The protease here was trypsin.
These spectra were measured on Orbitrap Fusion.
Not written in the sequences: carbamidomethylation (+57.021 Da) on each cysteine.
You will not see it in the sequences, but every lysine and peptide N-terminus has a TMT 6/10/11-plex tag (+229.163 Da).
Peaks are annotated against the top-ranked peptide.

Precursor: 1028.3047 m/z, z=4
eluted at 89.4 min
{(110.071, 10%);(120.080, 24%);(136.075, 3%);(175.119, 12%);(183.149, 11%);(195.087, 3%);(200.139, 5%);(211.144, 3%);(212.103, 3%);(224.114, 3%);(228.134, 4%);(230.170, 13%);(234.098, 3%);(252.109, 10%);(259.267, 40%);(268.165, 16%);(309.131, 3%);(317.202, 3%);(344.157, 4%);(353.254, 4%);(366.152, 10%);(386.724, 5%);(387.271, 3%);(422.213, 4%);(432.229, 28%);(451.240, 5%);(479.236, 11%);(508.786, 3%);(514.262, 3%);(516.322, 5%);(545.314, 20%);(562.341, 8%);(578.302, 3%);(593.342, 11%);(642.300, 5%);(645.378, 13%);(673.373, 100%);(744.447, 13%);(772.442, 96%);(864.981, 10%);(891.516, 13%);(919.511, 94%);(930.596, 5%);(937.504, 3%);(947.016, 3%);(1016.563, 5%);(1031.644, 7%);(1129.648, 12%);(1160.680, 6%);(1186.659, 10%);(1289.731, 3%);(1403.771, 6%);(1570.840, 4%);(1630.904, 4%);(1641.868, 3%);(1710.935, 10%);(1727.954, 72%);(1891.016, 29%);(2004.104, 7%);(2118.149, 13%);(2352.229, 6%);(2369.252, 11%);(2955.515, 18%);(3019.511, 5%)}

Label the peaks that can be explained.
175.119: y1+ +R; 387.271: y3+ +LV; 930.596: y6+ +GKE; 1031.644: y7+ +T; 1160.680: y8+ +E; 1289.731: y9+ +E; 1403.771: y10+ +N; 1630.904: y12+ +NL; 1727.954: y13+ +P; 1891.016: y14+ +Y; 2004.104: y15+ +L; 2118.149: y16+ +N; 2369.252: y19+ +GGH; 317.202: b1+ +S; 432.229: b2+ +D; 545.314: b3+ +L; 673.373: b4+ +Q; 772.442: b5+ +V; 919.511: b6+ +F; 1016.563: b7+ +P; 1129.648: b8+ +I; 1186.659: b9+ +G; 1710.935: y13-NH3+; 937.504: y14-NH3++; 2352.229: y19-NH3+; 645.378: a4+; 744.447: a5+; 891.516: a6+; 183.149: internal PI-CO; 195.087: internal GH; 200.139: internal QV-CO; 211.144: internal PI; 212.103: internal PN; 224.114: internal HN-CO; 228.134: internal QV; 252.109: internal HN; 268.165: internal PIG; 309.131: internal GHN; 344.157: internal GTNA; 366.152: internal GGHN; 422.213: internal GHNL; 110.071: imm H; 120.080: imm F; 136.075: imm Y; 230.170: whole tag

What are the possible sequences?
SDLQVFPIGLGTNAVGGHNLYPNLNEETGKELVR 99%

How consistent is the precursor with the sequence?
The theoretical m/z is 1028.3061, which gives an error of -1.3 ppm.

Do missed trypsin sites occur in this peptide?
1 left uncut: after K30.

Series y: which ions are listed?
y1, y3, y6, y7, y8, y9, y10, y12, y13, y14, y15, y16 and y19.

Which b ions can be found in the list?
b1, b2, b3, b4, b5, b6, b7, b8 and b9.